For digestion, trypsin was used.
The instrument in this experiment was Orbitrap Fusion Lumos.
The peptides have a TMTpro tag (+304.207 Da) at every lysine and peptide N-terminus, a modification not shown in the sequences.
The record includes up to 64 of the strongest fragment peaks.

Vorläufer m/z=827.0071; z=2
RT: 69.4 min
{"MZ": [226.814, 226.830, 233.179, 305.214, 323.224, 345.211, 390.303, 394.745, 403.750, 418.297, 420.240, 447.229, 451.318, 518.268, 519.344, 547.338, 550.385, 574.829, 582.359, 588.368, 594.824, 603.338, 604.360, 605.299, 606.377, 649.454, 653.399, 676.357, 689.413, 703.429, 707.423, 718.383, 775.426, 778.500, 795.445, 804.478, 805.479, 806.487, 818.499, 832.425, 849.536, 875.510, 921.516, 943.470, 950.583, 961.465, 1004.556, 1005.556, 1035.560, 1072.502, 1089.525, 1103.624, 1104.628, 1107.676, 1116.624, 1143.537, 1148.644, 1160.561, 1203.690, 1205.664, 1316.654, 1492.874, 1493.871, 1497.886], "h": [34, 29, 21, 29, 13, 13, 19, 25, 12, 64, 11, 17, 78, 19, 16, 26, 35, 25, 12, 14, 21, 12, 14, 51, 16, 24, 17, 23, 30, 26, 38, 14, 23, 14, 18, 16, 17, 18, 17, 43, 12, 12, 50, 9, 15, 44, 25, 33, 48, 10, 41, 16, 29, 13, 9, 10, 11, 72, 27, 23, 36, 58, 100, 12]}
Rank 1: LEGVTAEVVK (confidence 0.99)
Mods: only the fixed ones
Chemical formula: C62[13C]14H131N13[15N]4O22
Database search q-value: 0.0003
Order not shown by the fragments: none
Marked peaks: 451.318 -> y1 | 550.385 -> y2 | 649.454 -> y3 | 778.500 -> y4 | 849.536 -> y5 | 950.583 -> y6 | 418.297 -> b1 | 547.338 -> b2 | 604.360 -> b3 | 703.429 -> b4 | 804.478 -> b5 | 875.510 -> b6 | 1004.556 -> b7 | 1103.624 -> b8 | 390.303 -> a1 | 519.344 -> a2 | 818.499 -> prec-NH3^2 | 305.214 -> tag ion